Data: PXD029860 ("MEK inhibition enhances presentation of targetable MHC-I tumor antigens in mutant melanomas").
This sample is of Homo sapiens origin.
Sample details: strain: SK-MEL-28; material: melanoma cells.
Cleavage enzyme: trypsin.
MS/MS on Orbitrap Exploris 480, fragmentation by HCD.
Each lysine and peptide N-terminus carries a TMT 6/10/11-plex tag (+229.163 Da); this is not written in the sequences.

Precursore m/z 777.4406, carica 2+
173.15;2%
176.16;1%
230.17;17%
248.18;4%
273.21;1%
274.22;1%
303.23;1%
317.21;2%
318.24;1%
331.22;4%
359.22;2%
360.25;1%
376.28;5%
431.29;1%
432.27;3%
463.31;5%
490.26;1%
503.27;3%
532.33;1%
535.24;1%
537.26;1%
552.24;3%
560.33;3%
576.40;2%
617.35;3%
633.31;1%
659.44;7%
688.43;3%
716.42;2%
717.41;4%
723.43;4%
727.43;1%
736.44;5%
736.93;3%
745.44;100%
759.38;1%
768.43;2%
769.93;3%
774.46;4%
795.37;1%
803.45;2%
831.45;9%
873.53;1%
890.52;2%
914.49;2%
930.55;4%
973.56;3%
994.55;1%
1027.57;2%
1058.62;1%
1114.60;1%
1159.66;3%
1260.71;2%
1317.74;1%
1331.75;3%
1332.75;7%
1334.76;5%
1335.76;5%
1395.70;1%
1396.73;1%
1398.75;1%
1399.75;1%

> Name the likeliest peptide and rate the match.
TTQGVDM(+15.99)ISK
Conf.: confident
Alternatives: none close

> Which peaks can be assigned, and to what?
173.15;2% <?>
176.16;1% <?>
230.17;17% <cleaved tag>
248.18;4% <?>
273.21;1% <?>
274.22;1% <?>
303.23;1% <a(1)>
317.21;2% <?>
318.24;1% <?>
331.22;4% <b(1)>
359.22;2% <?>
360.25;1% <?>
376.28;5% <y(1)>
431.29;1% <?>
432.27;3% <b(2)>
463.31;5% <y(2)>
490.26;1% <?>
503.27;3% <?>
532.33;1% <a(3)>
535.24;1% <?>
537.26;1% <?>
552.24;3% <?>
560.33;3% <b(3)>
576.40;2% <y(3)>
617.35;3% <b(4)>
633.31;1% <?>
659.44;7% <y(4)-CH4SO>
688.43;3% <a(5)>
716.42;2% <b(5)>
717.41;4% <?>
723.43;4% <y(4)>
727.43;1% <?>
736.44;5% <?>
736.93;3% <?>
745.44;100% <precursor-CH4SO 2+>
759.38;1% <?>
768.43;2% <precursor-H2O 2+>
769.93;3% <?>
774.46;4% <y(5)-CH4SO>
795.37;1% <?>
803.45;2% <a(6)>
831.45;9% <b(6)>
873.53;1% <y(6)-CH4SO>
890.52;2% <?>
914.49;2% <b(7)-CH4SO>
930.55;4% <y(7)-CH4SO>
973.56;3% <?>
994.55;1% <y(7)>
1027.57;2% <b(8)-CH4SO>
1058.62;1% <y(8)-CH4SO>
1114.60;1% <b(9)-CH4SO>
1159.66;3% <y(9)-CH4SO>
1260.71;2% <?>
1317.74;1% <?>
1331.75;3% <?>
1332.75;7% <?>
1334.76;5% <?>
1335.76;5% <?>
1395.70;1% <?>
1396.73;1% <?>
1398.75;1% <?>
1399.75;1% <?>

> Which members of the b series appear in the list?
b1, b2, b3, b4, b5 and b6.

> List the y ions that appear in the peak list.
y1, y2, y3, y4 and y7.

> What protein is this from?
Cytoplasmic dynein 1 heavy chain 1 (DYNC1H1, Q14204), residues 4333 to 4342.